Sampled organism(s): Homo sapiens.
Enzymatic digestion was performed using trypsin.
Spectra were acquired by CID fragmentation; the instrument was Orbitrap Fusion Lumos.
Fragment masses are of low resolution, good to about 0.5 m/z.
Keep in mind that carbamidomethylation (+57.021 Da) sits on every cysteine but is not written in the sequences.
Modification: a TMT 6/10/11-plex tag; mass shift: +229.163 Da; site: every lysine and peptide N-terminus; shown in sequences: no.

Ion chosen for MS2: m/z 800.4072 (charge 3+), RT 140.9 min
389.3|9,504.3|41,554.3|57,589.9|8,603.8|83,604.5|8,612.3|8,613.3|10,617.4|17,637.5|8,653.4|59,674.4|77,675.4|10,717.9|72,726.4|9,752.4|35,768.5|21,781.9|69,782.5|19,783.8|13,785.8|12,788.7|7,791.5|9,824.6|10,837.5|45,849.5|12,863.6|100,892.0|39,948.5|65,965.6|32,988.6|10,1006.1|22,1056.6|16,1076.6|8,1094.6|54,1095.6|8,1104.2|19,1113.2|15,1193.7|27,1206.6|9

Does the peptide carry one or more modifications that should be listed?
No reportable modification.

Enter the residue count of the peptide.
Its length is 19 residues.

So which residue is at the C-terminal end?
That is arginine (R).

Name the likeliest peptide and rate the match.
HNGVDPEEVVEQYGIDTIR
Confidence: 0.99

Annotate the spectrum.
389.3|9 y3+,504.3|41 y4+,554.3|57 b8++,589.9|8 ?,603.8|83 b9++,604.5|8 ?,612.3|8 ?,613.3|10 ?,617.4|17 y5+,637.5|8 b4+,653.4|59 b10++,674.4|77 y6+,675.4|10 y6+ isotope,717.9|72 b11++,726.4|9 ?,752.4|35 b5+,768.5|21 ?,781.9|69 b12++,782.5|19 ?,783.8|13 ?,785.8|12 ?,788.7|7 ?,791.5|9 ?,824.6|10 y14++,837.5|45 y7+,849.5|12 b6+,863.6|100 b13++,892.0|39 b14++,948.5|65 b15++,965.6|32 y8+,988.6|10 ?,1006.1|22 b16++,1056.6|16 b17++,1076.6|8 y9-H2O+,1094.6|54 y9+,1095.6|8 y9+ isotope,1104.2|19 b18-H2O++,1113.2|15 b18++,1193.7|27 y10+,1206.6|9 b9+

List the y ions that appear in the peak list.
y3, y4, y5, y6, y7, y8, y9, y10 and y14.

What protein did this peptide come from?
Leucine--tRNA ligase, mitochondrial (LARS2, Q15031), residues 645 to 663.

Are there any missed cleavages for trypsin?
None were missed.